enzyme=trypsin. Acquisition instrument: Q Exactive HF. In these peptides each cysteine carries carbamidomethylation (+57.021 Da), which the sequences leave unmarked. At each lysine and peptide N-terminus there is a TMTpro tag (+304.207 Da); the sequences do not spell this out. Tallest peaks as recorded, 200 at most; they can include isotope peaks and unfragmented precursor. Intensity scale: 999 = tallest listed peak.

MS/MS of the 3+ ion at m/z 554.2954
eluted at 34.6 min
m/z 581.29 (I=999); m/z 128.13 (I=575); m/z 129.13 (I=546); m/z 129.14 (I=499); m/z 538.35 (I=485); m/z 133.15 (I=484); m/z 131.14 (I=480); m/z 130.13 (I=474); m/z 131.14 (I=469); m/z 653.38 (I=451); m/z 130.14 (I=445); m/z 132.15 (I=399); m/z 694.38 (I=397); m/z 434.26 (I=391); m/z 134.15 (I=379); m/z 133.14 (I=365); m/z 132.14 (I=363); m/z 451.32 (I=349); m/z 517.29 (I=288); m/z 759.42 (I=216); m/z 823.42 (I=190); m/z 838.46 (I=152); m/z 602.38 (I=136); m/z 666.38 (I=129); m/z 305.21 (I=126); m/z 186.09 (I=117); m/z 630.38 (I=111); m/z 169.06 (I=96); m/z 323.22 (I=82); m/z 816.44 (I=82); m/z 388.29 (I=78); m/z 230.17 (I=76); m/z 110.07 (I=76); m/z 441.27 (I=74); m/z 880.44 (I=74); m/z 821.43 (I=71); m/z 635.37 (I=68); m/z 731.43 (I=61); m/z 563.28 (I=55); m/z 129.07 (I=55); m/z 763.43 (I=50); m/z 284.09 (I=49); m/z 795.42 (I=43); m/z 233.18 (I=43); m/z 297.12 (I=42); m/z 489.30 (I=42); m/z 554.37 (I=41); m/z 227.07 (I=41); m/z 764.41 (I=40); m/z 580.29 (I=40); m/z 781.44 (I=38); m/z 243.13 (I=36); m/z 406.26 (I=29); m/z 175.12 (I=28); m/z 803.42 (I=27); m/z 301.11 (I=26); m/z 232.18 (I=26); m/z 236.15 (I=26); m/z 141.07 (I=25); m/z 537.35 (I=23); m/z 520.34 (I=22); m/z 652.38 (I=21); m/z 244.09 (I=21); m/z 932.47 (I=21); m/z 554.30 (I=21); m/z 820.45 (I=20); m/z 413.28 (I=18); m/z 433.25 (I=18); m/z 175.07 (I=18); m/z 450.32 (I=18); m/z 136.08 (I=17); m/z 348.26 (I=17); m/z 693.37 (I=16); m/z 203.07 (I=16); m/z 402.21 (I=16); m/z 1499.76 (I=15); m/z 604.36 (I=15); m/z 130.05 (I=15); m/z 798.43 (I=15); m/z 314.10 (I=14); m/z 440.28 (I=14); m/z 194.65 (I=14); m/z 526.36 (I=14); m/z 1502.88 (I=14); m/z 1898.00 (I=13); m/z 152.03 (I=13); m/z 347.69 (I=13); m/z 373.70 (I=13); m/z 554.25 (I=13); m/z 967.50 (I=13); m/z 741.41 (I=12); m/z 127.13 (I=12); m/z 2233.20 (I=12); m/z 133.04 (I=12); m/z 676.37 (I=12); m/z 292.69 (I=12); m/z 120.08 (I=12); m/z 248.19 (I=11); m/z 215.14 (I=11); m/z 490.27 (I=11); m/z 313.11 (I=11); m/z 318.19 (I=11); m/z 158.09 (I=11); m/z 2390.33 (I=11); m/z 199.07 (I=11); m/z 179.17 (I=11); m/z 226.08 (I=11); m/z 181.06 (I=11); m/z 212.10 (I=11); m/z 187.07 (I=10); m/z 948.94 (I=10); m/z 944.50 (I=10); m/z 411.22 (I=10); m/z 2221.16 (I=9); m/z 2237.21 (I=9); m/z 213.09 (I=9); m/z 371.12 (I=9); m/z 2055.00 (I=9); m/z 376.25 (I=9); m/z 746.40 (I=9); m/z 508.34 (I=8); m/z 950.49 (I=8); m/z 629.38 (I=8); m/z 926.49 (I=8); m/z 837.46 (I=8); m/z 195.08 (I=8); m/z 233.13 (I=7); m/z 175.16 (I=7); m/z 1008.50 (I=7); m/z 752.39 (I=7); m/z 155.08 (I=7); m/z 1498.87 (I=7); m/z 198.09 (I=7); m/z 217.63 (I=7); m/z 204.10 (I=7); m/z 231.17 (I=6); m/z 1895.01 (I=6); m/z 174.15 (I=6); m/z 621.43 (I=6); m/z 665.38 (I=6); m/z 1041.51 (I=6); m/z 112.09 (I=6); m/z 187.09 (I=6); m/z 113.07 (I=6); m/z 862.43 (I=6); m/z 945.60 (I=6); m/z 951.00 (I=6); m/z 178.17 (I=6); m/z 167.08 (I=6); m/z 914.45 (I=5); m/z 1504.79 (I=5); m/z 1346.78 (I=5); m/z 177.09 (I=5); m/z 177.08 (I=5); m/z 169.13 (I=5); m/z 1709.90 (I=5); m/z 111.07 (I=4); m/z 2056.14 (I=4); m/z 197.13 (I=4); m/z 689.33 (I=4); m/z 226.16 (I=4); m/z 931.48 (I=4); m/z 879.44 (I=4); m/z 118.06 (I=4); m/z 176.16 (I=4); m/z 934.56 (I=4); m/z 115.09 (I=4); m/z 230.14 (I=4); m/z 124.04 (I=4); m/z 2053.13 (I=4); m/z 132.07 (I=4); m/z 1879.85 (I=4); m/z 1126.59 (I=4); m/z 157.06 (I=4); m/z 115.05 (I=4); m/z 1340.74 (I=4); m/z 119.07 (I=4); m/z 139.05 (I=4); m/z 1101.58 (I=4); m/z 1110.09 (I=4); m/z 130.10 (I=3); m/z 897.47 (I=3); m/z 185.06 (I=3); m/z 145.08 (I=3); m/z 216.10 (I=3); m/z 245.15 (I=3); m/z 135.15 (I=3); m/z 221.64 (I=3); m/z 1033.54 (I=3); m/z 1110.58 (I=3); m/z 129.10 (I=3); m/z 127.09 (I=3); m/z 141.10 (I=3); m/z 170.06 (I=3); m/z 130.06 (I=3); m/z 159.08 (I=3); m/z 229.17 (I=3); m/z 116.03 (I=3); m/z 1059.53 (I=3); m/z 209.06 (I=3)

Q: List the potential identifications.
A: EM(ox)LEGQDSK (99%)

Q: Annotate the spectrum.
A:
- 127.13: reporter
- 128.13: reporter
- 129.13: reporter
- 129.14: reporter
- 130.13: reporter
- 130.14: reporter
- 131.14: reporter
- 131.14: reporter
- 132.14: reporter
- 132.15: reporter
- 133.14: reporter
- 133.15: reporter
- 134.15: reporter
- 135.15: reporter
- 158.09: GQ-CO internal
- 159.08: EG-CO internal
- 169.06: EG-H2O internal
- 170.06: EG-H2O internal M+1
- 175.07: DS-CO internal
- 185.06: DS-H2O internal
- 186.09: GQ internal
- 187.07: EG internal
- 187.09: GQ internal M+1
- 203.07: DS internal
- 215.14: LE-CO internal
- 216.10: QD-CO internal
- 226.16: y1 2+
- 243.13: LE internal
- 244.09: QD internal
- 301.11: GQD internal
- 305.21: intact tag
- 318.19: y3-H2O 2+
- 406.26: a1
- 411.22: y5-NH3 2+
- 434.26: b1
- 451.32: y1
- 517.29: b2-CH4SO
- 520.34: y2-H2O
- 538.35: y2
- 554.30: prec 3+
- 563.28: b2-H2O
- 581.29: b2
- 630.38: b3-CH4SO
- 635.37: y3-H2O
- 653.38: y3
- 666.38: a3
- 676.37: b3-H2O
- 694.38: b3
- 759.42: b4-CH4SO
- 763.43: y4-H2O
- 764.41: y4-NH3
- 781.44: y4
- 795.42: a4
- 816.44: b5-CH4SO
- 820.45: y5-H2O
- 821.43: y5-NH3
- 823.42: b4
- 838.46: y5
- 862.43: b5-H2O
- 880.44: b5
- 944.50: b6-CH4SO
- 967.50: y6
- 1008.50: b6
- 1059.53: b7-CH4SO